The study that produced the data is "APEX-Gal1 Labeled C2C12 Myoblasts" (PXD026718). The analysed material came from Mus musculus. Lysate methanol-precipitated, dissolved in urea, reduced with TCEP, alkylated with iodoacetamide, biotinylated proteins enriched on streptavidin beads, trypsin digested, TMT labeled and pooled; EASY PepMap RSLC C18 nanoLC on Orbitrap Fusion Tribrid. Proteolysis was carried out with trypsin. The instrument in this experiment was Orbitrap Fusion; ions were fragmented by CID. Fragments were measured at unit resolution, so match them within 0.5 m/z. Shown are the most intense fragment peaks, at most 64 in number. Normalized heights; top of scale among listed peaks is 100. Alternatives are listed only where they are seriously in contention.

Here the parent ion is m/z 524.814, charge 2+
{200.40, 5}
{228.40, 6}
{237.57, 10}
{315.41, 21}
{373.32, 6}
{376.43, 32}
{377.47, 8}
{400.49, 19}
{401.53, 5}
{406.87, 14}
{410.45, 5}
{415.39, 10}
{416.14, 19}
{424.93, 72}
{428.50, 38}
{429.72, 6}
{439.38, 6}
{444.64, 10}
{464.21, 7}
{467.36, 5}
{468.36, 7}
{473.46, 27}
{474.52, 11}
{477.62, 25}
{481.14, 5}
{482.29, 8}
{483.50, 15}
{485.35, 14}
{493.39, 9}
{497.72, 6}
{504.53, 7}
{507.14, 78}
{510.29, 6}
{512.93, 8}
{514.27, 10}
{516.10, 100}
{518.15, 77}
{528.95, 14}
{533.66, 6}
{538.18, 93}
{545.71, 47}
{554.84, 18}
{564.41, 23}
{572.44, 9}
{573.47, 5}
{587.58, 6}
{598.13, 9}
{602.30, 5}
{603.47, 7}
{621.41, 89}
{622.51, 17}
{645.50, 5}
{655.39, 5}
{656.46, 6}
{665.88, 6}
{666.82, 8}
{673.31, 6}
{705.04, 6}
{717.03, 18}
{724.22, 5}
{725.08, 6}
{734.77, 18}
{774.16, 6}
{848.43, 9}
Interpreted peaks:
y1+	376.43
y2+	477.62
y3+	564.41
y4+	621.41
y5+	734.77
y6+	848.43
y6++	424.93
b3+	315.41
b4+	428.50
b5+	485.35
b6+	572.44
y4-H2O+	603.47
b4-H2O+	410.45
b5-H2O+	467.36
b5-NH3+	468.36
b7-H2O+	655.39
b7-NH3+	656.46
a7+	645.50
p-H2O++	516.10
y1+ M+1	377.47
y4+ M+1	622.51
Peptide call: TVNIGSTK[TMT6plex] (confidence 99%)
PTMs: a TMT 6/10/11-plex tag on K8
Explained intensity: 44%
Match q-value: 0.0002
Order not fixed by the main ion series: T1-V2